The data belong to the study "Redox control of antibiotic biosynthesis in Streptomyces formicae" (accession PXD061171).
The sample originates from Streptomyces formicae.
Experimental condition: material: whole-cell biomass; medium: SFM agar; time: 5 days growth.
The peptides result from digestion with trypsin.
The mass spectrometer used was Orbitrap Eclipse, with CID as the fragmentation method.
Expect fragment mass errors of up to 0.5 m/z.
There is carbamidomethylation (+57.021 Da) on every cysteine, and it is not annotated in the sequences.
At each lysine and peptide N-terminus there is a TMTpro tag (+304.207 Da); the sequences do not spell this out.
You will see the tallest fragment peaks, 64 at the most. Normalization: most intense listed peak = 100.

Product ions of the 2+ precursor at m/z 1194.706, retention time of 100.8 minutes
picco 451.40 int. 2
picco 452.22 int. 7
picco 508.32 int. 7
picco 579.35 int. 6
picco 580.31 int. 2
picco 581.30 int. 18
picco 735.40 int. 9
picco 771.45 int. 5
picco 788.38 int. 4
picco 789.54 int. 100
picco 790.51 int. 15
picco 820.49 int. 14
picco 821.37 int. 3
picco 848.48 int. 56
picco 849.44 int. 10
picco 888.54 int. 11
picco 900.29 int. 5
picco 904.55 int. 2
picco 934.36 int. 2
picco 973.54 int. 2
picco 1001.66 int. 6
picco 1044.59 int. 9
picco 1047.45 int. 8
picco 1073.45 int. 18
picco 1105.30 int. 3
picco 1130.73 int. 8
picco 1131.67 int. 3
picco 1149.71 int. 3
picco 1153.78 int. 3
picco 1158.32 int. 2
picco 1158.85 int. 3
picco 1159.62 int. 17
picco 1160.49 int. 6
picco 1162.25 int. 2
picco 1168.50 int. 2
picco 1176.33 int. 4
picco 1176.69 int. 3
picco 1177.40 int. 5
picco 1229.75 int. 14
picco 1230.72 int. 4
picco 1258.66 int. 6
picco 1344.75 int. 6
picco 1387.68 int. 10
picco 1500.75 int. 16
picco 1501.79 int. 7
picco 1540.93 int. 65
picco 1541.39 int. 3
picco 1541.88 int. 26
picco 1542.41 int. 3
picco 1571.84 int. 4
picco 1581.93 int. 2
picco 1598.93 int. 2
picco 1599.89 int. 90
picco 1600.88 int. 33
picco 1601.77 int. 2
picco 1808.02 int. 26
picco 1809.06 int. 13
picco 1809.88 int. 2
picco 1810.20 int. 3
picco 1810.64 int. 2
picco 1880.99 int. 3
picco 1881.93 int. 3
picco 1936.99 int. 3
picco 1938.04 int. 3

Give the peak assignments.
- y1, 451.40
- b1, 452.22
- y2, 508.32
- y3, 579.35
- y3 iso1, 580.31
- b2, 581.30
- b4, 735.40
- y5-H2O, 771.45
- y5, 789.54
- y5 iso1, 790.51
- a5, 820.49
- b5, 848.48
- b5 iso1, 849.44
- y6, 888.54
- y15 2+, 904.55
- y7, 1001.66
- b7, 1044.59
- y8, 1130.73
- b8, 1159.62
- b8 iso1, 1160.49
- y9, 1229.75
- b9, 1258.66
- y10, 1344.75
- b10, 1387.68
- b11, 1500.75
- b11 iso1, 1501.79
- y12, 1540.93
- a12, 1571.84
- b12-H2O, 1581.93
- b12, 1599.89
- b12 iso1, 1600.88
- y15, 1808.02
- y15 iso1, 1809.06
- b15, 1880.99
- b15 iso1, 1881.93
- y16, 1936.99
- b16, 1938.04

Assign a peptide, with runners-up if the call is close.
FEPGIPVDVELVPLAGK - 99%

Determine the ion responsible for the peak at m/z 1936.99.
m/z 1936.99 is due to y16, that is, the last 16 residues (EPGIPVDVELVPLAGK), charge 1+.

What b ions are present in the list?
b1, b2, b4, b5, b7, b8, b9, b10, b11, b12, b15 and b16.